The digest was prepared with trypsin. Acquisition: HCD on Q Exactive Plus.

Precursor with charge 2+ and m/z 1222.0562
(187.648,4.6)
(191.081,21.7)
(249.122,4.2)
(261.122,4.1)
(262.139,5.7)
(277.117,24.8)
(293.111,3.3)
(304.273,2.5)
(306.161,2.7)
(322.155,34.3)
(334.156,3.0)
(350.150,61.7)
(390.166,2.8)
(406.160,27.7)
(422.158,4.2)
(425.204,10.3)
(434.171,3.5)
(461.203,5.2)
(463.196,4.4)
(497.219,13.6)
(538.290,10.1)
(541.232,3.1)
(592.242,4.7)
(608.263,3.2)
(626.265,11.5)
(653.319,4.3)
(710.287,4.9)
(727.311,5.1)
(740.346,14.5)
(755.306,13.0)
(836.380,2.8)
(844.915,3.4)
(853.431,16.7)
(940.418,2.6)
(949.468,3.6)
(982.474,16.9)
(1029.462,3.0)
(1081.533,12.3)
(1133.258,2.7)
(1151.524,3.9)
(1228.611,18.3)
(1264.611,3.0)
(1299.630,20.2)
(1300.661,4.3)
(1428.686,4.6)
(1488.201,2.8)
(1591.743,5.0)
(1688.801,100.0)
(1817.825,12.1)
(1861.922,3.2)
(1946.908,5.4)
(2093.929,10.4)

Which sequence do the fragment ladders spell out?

Precursor m/z 1222.0562, charge 2+, neutral mass 2442.098 Da.

y ladder from the C-terminus, baseline water + proton = 19.018:
y2 262.139: +243.121 = maybe D + K, or R + S; order not shown
y3 425.204: +163.065 = Y
y4 538.290: +113.086 = L/I
y5 653.319: +115.029 = D
y6 740.346: +87.027 = S
y7 853.431: +113.085 = L/I
y8 982.474: +129.043 = E
y9 1081.533: +99.059 = V
y10 1228.611: +147.078 = F
y11 1299.630: +71.019 = A
y12 1428.686: +129.056 = E
y13 1591.743: +163.057 = Y
y14 1688.801: +97.058 = P
y15 1817.825: +129.024 = E
y17 2093.929: +276.104 = maybe E + F; order not shown
How far from the last y ion to MH+? 349.18 = a stretch that the mass alone does not identify

The b ions, taken from the N-terminus, build up from a proton (1.007):
b2 350.150: +349.143 = maybe W + Y; order not shown
b3 497.219: +147.069 = F
b4 626.265: +129.046 = E
b5 755.306: +129.041 = E

Combined: {349.143}FEEPYEAFVELSDLY{243.121}. These steps give only the mass of each gap. Read L as L or I.

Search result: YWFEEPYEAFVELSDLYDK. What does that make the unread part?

The gap of 349.143 is YW, calculated 349.143.
The gap of 243.121 is DK, calculated 243.122.
Its calculated mass is 2442.094 Da, and the precursor gives 2442.098.

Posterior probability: 0.99
Peak labels: 249.122 [internal FE-CO], 261.122 [internal PY], 262.139 [y2], 277.117 [internal FE], 293.111 [internal YE], 306.161 [internal WF-CO], 322.155 [a2], 334.156 [internal WF], 350.150 [b2], 390.166 [internal EPY], 406.160 [internal FEE], 425.204 [y3], 461.203 [internal PYEA], 463.196 [internal WFE], 497.219 [b3], 538.290 [y4], 592.242 [internal WFEE], 626.265 [b4], 653.319 [y5], 727.311 [a5], 740.346 [y6], 755.306 [b5], 836.380 [y14-NH3^2], 844.915 [y14^2], 853.431 [y7], 982.474 [y8], 1081.533 [y9], 1228.611 [y10], 1299.630 [y11], 1428.686 [y12], 1591.743 [y13], 1688.801 [y14], 1817.825 [y15], 1946.908 [y16], 2093.929 [y17]